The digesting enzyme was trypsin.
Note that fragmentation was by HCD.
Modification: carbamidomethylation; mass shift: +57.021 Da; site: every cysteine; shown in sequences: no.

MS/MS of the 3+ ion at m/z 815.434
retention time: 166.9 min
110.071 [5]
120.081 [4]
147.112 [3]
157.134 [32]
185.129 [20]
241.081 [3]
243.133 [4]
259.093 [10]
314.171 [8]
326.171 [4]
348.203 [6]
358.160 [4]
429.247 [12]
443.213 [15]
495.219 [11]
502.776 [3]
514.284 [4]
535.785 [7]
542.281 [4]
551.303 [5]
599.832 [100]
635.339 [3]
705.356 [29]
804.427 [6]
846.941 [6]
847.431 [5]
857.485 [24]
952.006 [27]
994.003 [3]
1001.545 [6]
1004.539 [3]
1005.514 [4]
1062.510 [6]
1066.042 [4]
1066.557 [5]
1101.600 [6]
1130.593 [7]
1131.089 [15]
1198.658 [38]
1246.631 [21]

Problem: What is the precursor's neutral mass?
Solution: 2443.280 Da, i.e. (m/z − 1.00728) × 3.

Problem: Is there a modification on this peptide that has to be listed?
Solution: No, none.

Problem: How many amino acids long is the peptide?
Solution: 21 residues long.

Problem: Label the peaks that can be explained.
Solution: 147.11 y1 +K; 857.49 y7; 429.25 y7^2+; 1004.54 y8 +F; 502.78 y8^2+; 1101.60 y9 +P; 551.30 y9^2+; 1198.66 y10 +P; 599.83 y10^2+; 846.94 y14^2+; 952.01 y16^2+ +PI; 1001.55 y17^2+ +V; 1066.04 y18^2+ +E; 1130.59 y19^2+ +E; 185.13 b2 +AL; 314.17 b3 +E; 443.21 b4 +E; 542.28 b5 +V; 1246.63 b11; 157.13 a2; 514.28 a5; 241.08 internal-EE-H2O; 243.13 internal-LE; 259.09 internal-EE; 326.17 internal-EVP; 348.20 internal-PIH; 358.16 internal-EEV; 495.22 internal-HIED; 705.36 internal-PIHIED; 110.07 immonium H; 120.08 immonium F; 1131.09 y19^2+ isotope

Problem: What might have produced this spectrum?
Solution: ALEEVPIHIEDPPFPSLRQEK - 99%

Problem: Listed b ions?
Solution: b2, b3, b4, b5 and b11.

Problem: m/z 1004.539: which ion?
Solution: The signal at m/z 1004.539 is annotated y8: the last 8 residues (FPSLRQEK), charge 1+.

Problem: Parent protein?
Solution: F-actin-uncapping protein LRRC16A (CARMIL1, Q5VZK9), residues 945 to 965.

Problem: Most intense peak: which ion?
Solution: The annotation at m/z 599.832 is y10^2+, which stands for the last 10 residues (PPFPSLRQEK), charge 2+.